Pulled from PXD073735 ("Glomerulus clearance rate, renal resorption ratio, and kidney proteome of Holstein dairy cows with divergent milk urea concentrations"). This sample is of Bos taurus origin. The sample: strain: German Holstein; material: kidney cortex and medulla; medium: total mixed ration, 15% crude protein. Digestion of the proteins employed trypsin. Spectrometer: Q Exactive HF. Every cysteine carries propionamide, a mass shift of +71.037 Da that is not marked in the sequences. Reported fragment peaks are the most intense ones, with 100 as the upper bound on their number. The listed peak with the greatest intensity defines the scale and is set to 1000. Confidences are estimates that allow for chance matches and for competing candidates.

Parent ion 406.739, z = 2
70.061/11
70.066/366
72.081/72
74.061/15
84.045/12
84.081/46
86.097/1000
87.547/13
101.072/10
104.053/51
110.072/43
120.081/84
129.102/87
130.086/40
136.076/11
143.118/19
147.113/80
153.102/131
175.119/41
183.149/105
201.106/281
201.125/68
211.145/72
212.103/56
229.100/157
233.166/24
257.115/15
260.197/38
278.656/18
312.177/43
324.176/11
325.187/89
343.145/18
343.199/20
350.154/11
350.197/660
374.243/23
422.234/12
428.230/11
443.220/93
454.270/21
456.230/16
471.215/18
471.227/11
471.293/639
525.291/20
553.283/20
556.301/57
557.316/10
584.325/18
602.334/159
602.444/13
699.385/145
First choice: LPMPNLK, 99%
Mods: none | Monoisotopic mass: 811.4626 Da | Explained intensity: 82% | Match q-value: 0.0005 | Protein match: Methanethiol oxidase (SELENBP1, Q2KJ32) | Precursor neutral mass: 811.463 Da
Fragment assignments:
- 147.113: y1+
- 260.197: y2+
- 374.243: y3+
- 471.293: y4+
- 602.334: y5+
- 699.385: y6+
- 350.197: y6++
- 211.145: b2+
- 553.283: b5+
- 129.102: y1-H2O+
- 130.086: y1-NH3+
- 454.270: y4-NH3+
- 324.176: b3-H2O+
- 183.149: a2+
- 201.106: int. PM-CO
- 212.103: int. PN
- 229.100: int. PM
- 325.187: int. PNL
- 343.145: int. MPN
- 456.230: int. MPNL
- 70.066: imm(P)
- 84.081: imm(K-NH3)
- 86.097: imm(L/I)
- 104.053: imm(M)